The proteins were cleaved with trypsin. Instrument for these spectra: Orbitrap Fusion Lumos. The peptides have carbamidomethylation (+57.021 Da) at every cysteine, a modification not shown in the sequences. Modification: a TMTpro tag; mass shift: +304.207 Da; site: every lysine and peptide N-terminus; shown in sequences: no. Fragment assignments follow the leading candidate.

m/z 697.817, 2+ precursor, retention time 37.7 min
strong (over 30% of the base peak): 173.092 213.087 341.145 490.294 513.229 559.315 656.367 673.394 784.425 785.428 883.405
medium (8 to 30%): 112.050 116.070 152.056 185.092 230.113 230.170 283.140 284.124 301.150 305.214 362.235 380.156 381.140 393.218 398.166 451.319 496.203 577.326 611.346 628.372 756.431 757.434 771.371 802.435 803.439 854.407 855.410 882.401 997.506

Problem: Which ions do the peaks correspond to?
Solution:
y1	116.070
y2	173.092
internal PD-CO	185.092
internal PD	213.087
y3-H2O	283.140
y3-NH3	284.124
y3	301.150
whole tag	305.214
internal QPD	341.145
b1	362.235
y4-H2O	398.166
b2	490.294
y5-NH3	496.203
y5	513.229
b3-H3PO4	559.315
b4-H3PO4	656.367
b5-H3PO4	784.425
a5	854.407
b5	882.401

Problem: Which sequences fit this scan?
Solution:
  GQS[Phospho]PQPDQGP	confident, 99%

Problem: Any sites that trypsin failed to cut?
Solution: No.

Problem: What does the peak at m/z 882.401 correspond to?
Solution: The peak at m/z 882.401 belongs to b5, i.e. the first 5 residues (GQSPQ), charge 1+.